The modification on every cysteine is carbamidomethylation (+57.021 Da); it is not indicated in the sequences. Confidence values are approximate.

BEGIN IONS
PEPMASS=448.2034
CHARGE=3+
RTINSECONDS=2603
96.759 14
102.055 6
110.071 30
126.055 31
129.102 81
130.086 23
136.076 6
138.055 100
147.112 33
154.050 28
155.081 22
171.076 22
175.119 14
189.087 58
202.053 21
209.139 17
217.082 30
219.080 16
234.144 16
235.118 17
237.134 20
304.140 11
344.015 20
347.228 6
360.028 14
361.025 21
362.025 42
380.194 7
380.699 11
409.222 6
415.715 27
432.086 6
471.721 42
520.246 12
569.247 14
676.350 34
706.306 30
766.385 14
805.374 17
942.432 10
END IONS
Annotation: 175.12 (y1 +R) | 409.22 (y3 +SF) | 569.25 (y4 +C) | 706.31 (y5 +H) | 805.37 (y6 +V) | 942.43 (y7 +H) | 471.72 (y7^2+) | 520.25 (y8^2+ +P) | 217.08 (b2 +SE) | 189.09 (a2) | 102.06 (imm E) | 110.07 (imm H)
Interpretation: SESPHVHCSFR
Estimated probability: 99%
Formula: C56H83N19O18S
Calculated monoisotopic mass: 1341.5884 Da
Protein: tRNA (cytosine(34)-C(5))-methyltransferase (TRIADDRAFT_19981, B3RJG2)
Measured neutral mass: 1341.588 Da
Order not shown by the fragments: S1-E2, S9-F10

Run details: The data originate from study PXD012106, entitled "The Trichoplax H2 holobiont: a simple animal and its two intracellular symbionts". Organism: Trichoplax sp. H2. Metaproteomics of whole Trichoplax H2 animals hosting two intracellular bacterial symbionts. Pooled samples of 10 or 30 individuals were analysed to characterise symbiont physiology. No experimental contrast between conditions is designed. Sample details: material: whole animals. Digest: trypsin. Precursors were fragmented using HCD; instrument: Q Exactive.